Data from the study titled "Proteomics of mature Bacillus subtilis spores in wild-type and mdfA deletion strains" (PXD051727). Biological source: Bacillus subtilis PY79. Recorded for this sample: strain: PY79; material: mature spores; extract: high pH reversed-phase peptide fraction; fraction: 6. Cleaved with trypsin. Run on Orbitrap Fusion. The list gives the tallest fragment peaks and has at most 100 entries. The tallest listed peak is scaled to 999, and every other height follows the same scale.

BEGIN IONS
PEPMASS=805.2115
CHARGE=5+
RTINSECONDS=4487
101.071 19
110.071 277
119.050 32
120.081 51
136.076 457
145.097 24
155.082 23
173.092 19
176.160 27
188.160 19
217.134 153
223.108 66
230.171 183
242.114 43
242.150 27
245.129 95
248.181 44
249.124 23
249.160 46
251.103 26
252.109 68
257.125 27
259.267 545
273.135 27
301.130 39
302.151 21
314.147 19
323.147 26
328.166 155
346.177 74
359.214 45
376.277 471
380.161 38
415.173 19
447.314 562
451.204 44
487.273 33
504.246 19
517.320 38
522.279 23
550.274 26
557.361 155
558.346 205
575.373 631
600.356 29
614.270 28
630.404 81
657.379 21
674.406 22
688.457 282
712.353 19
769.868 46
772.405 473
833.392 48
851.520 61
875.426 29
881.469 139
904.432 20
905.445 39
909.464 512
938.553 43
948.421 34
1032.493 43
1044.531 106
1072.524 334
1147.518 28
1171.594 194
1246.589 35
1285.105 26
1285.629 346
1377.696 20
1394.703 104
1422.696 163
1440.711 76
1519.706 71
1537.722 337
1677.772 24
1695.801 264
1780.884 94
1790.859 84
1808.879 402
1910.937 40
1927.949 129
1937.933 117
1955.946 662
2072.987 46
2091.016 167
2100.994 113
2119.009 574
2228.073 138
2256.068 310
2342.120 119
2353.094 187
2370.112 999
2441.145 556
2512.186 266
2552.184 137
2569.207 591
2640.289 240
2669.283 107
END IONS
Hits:
#1 [TMT6plex]-EAGLGDHYVNHDSALFYHNAAGVPFTASYIQAK[TMT6plex] 99%
Modified residues: a TMT 6/10/11-plex tag on the N-terminus and a TMT 6/10/11-plex tag on K33
Monoisotopic mass: 4021.0164 Da
Error: +1.2 ppm
Intensity explained: 87%
Cleavages seen: 26 of 32
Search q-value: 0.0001
Observed mass: 4021.021 Da
Stretches of unproven order: A2-G3, S13-A14, V23-A27
Peak identities: 101.071: imm(Q) | 110.071: imm(H) | 120.081: imm(F) | 136.076: imm(Y) | 145.097: TA-28 internal | 155.082: TA-18 internal | 173.092: TA internal | 217.134: PF-28 internal | 223.108: SY-28 internal | 230.171: whole tag | 242.150: IQ internal | 245.129: PF internal | 249.124: FT internal | 251.103: SY internal | 252.109: NH internal | 257.125: NAA internal | 273.135: HY-28 internal | 301.130: HY internal | 314.147: NAAG internal | 323.147: HNA internal | 328.166: PFT-18 internal | 346.177: PFT internal | 359.214: b1 | 376.277: y1 | 415.173: YHN internal | 447.314: y2 | 487.273: b3 | 504.246: PFTAS internal | 557.361: y3-18 | 558.346: y3-17 | 575.373: y3 | 600.356: b4 | 657.379: b5 | 688.457: y4 | 772.405: b6 | 851.520: y5 | 881.469: a7 | 909.464: b7 | 938.553: y6 | 1044.531: a8 | 1072.524: b8 | 1171.594: b9 | 1285.105: b22(2+) | 1285.629: b10 | 1394.703: a11 | 1422.696: b11 | 1519.706: b12-18 | 1537.722: b12 | 1677.772: b14-18 | 1695.801: b14 | 1780.884: a15 | 1790.859: b15-18 | 1808.879: b15 | 1927.949: a16 | 1937.933: b16-18 | 1955.946: b16 | 2091.016: a17 | 2100.994: b17-18 | 2119.009: b17 | 2228.073: a18 | 2256.068: b18 | 2342.120: a19 | 2353.094: b19-17 | 2370.112: b19 | 2441.145: b20 | 2512.186: b21 | 2552.184: b22-17 | 2569.207: b22